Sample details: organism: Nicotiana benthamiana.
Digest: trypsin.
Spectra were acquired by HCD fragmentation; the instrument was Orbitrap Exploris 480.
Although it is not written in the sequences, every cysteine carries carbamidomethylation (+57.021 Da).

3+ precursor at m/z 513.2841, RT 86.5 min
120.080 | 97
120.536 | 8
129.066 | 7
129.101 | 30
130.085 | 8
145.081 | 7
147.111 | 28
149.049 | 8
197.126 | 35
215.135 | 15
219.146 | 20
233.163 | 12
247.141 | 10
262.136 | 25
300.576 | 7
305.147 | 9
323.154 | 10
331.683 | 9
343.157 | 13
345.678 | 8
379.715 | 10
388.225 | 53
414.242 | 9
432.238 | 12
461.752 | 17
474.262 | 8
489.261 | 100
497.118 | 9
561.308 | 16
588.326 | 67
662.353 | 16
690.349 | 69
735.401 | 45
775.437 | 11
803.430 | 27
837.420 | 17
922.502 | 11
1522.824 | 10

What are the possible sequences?
1. RKEFEIFVGGLDK (confidence 99%)

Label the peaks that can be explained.
F immonium 120.080, y1-H2O 129.101, y1-NH3 130.085, y1 147.111, int(FV-CO) 219.146, int(FV) 247.141, y2 262.136, int(GGLD) 343.157, b5^2 345.678, b3 414.242, y4 432.238, y5 489.261, b4 561.308, y6 588.326, a5 662.353, b5 690.349, y7 735.401, a6 775.437, b6 803.430

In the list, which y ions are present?
y1, y2, y4, y5, y6 and y7.

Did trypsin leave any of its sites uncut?
Yes, 2; the enzyme did not cut after R1 and K2.

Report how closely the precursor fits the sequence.
Calculated m/z: 513.2840; error: +0.3 ppm.